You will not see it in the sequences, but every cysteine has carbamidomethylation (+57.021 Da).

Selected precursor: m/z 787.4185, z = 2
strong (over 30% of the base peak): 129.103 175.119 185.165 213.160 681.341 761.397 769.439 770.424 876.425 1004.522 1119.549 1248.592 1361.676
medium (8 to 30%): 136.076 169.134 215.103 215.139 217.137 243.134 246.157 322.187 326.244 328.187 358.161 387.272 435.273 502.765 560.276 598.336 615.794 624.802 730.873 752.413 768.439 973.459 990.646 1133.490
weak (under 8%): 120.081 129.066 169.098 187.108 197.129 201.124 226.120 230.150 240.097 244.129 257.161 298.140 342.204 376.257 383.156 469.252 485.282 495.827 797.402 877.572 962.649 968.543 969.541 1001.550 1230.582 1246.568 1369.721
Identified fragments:
120.081,F immonium
136.076,Y immonium
175.119,y1
185.165,a2
213.160,b2
215.139,internal LE-CO
243.134,internal LE
244.129,internal DK
322.187,y2
326.244,b3
342.204,internal VLE
358.161,internal LED
435.273,y3
502.765,y7 2+
560.276,y8 2+
598.336,y4
615.794,y9-H2O 2+
624.802,y9 2+
681.341,y10 2+
730.873,y11 2+
761.397,y5
876.425,y6
1004.522,y7
1119.549,y8
1230.582,y9-H2O
1248.592,y9
1361.676,y10
Peptide matches:
#1 IVLEDKDYYLFR	secure
PTMs: none
Formula: C75H112N16O21
Monoisotopic mass: 1572.8188 Da
Mass error: +2.3 ppm
Intensity explained: 59%
Cleavages seen: 11 of 11
Precursor neutral mass: 1572.822 Da
Residues the ladder does not order: none

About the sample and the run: Sample conditions: extract: ammonium bicarbonate protein extract, tryptic digest. Protease used: trypsin. These are HCD spectra acquired on Q Exactive.